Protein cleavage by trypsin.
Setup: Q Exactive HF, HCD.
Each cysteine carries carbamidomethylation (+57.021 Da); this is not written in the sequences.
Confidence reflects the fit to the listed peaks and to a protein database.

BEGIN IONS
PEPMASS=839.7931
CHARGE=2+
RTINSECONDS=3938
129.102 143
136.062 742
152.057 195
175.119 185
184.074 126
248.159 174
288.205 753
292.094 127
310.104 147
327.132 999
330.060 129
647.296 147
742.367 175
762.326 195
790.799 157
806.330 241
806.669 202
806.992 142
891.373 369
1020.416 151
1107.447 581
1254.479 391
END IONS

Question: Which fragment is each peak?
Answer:
327.132	b3-98
288.205	y2
1107.447	y9
1254.479	y10
891.373	y7
762.326	y6
175.119	y1
790.799	precursor-98^2
1020.416	y8
647.296	y5

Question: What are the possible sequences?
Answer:
- S[+79.9663]QEM[+15.9949]SEEDEDDLR, firm

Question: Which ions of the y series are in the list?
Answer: y1, y2, y5, y6, y7, y8, y9 and y10.

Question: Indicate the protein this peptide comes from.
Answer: CUB domain-containing protein (CELE_T28D6.5, I2HAF0), residues 812 to 824.